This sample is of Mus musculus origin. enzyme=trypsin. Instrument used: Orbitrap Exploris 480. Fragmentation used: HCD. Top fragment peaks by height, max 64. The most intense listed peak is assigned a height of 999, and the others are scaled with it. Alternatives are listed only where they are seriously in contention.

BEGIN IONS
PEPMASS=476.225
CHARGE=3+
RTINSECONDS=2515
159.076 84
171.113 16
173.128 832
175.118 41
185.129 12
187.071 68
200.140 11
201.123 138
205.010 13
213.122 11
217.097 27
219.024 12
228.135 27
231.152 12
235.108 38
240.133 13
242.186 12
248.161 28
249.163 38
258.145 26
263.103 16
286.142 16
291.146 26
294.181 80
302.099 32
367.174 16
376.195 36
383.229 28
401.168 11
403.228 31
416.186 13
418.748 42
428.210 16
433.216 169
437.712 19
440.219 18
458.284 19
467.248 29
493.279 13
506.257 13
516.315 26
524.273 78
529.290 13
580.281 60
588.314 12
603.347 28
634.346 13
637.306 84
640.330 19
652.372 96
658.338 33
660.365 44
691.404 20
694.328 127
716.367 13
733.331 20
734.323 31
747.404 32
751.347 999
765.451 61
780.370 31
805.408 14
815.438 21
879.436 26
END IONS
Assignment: GGGGGSFRGGGGGGSFR 0.90
PTMs: none
Chemical formula: C58H87N23O20
Calculated mass: 1425.6498 Da
Explained intensity: 34%
Cleavages seen: 5 of 16
Residues whose order the peaks leave open: G1-R8, G12-F16
Peak assignments:
y(1) 175.118
b(9)^2 367.174
y(6) 580.281
y(7) 637.306
y(8) 694.328
b(9) 733.331
y(9)-NH3 734.323
y(9) 751.347
Apparently also in the isolation window: DALKTEFK, charge 2, m/z 476.26; its peaks: b(2) 187.071, y(2) 294.181, y(4) 524.273, b(6) 658.338, y(6) 765.451, b(7) 805.408